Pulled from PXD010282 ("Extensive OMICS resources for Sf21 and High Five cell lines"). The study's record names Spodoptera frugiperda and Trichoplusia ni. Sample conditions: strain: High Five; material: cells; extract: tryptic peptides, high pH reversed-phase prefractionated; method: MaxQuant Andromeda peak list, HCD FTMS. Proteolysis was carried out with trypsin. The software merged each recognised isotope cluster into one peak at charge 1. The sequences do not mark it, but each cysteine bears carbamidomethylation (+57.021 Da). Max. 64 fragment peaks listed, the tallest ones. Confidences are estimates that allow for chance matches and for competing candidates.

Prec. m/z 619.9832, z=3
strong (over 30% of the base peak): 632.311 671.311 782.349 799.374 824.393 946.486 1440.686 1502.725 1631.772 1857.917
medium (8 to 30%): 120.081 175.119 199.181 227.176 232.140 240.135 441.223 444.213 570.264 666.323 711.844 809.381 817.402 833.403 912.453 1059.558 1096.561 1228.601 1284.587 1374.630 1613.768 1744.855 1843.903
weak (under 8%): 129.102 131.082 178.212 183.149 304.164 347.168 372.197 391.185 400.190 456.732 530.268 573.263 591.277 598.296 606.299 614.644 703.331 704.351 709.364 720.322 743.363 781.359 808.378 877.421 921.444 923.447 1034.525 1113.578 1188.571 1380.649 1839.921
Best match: ILEKGEEFIQTEHER
Confidence in the match: 0.99
Calculated mass: 1856.9268 Da
Precursor mass error: +0.5 ppm
Intensity explained: 52%
Bonds covered: 13 of 14
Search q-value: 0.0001
Protein: Endoplasmic reticulum resident protein 29 (LOC113493769, A0A7E5VHB1)
Position in protein: 195-209
Precursor neutral mass: 1856.928 Da
Interpreted peaks:
175.12 → y(1) +R
304.16 → y(2) +E
441.22 → y(3) +H
570.26 → y(4) +E
671.31 → y(5) +T
799.37 → y(6) +Q
400.19 → y(6)++
912.45 → y(7) +I
456.73 → y(7)++
530.27 → y(8)++ +F
1188.57 → y(9) +E
1374.63 → y(11) +GE
1502.73 → y(12) +K
1631.77 → y(13) +E
1744.86 → y(14) +L
227.18 → b(2) +IL
946.49 → b(8)
709.36 → b(12)++
781.36 → y(6)-H2O
782.35 → y(6)-NH3
391.19 → y(6)-H2O++
743.36 → y(12)-NH3++
1613.77 → y(13)-H2O
833.40 → b(14)-H2O++
199.18 → a(2)
444.21 → int(EKGE)
120.08 → immonium F